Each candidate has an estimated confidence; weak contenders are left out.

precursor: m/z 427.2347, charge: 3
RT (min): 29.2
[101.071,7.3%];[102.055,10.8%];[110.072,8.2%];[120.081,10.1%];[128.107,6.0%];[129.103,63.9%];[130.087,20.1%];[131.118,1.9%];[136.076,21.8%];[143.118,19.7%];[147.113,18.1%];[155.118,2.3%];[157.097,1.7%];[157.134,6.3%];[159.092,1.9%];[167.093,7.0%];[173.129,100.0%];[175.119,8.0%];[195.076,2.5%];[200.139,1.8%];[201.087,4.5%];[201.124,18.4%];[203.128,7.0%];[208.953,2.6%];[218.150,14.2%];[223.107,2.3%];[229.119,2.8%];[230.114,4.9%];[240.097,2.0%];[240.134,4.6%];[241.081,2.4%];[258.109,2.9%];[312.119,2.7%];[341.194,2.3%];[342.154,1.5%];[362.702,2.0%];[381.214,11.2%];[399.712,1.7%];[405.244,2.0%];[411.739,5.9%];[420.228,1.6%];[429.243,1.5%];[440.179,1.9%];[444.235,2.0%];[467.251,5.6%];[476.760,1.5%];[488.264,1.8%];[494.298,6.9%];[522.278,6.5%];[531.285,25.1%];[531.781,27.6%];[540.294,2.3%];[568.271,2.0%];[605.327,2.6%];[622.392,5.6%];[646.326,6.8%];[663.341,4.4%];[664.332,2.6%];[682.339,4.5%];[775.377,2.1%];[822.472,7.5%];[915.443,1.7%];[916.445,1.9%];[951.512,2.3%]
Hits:
1. SLQEAEKLYAK (prob. 99%)
Modifications: none; Molecular formula: C57H94N14O19; Matched intensity: 72%; Bond coverage: 8 of 10; Source protein: BRO1 domain-containing protein BROX (BROX, Q5VW32)
Peak annotations:
[101.071,7.3%] "Q immonium";[102.055,10.8%] "E immonium";[110.072,8.2%] "?";[120.081,10.1%] "?";[128.107,6.0%] "?";[129.103,63.9%] "y1-H2O";[130.087,20.1%] "y1-NH3";[131.118,1.9%] "?";[136.076,21.8%] "Y immonium";[143.118,19.7%] "?";[147.113,18.1%] "y1";[155.118,2.3%] "?";[157.097,1.7%] "?";[157.134,6.3%] "?";[159.092,1.9%] "?";[167.093,7.0%] "?";[173.129,100.0%] "a2";[175.119,8.0%] "?";[195.076,2.5%] "?";[200.139,1.8%] "y2-H2O";[201.087,4.5%] "internal EA";[201.124,18.4%] "b2";[203.128,7.0%] "?";[208.953,2.6%] "?";[218.150,14.2%] "y2";[223.107,2.3%] "?";[229.119,2.8%] "?";[230.114,4.9%] "internal QE-CO";[240.097,2.0%] "internal QE-H2O";[240.134,4.6%] "?";[241.081,2.4%] "?";[258.109,2.9%] "internal QE";[312.119,2.7%] "?";[341.194,2.3%] "?";[342.154,1.5%] "?";[362.702,2.0%] "?";[381.214,11.2%] "y3";[399.712,1.7%] "?";[405.244,2.0%] "?";[411.739,5.9%] "y7 2+";[420.228,1.6%] "?";[429.243,1.5%] "?";[440.179,1.9%] "?";[444.235,2.0%] "?";[467.251,5.6%] "y8-H2O 2+";[476.760,1.5%] "?";[488.264,1.8%] "?";[494.298,6.9%] "y4";[522.278,6.5%] "?";[531.285,25.1%] "y9-H2O 2+";[531.781,27.6%] "b9 2+";[540.294,2.3%] "y9 2+";[568.271,2.0%] "?";[605.327,2.6%] "?";[622.392,5.6%] "y5";[646.326,6.8%] "?";[663.341,4.4%] "?";[664.332,2.6%] "?";[682.339,4.5%] "?";[775.377,2.1%] "?";[822.472,7.5%] "y7";[915.443,1.7%] "?";[916.445,1.9%] "?";[951.512,2.3%] "y8"

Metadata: The sample originates from Homo sapiens. Recorded for this sample: material: peripheral blood mononuclear cells; treatment: inflammatory stimulation plus dexamethasone; extract: cytoplasmic proteins. The protein sample was treated with trypsin for digestion. The fragments were produced by HCD.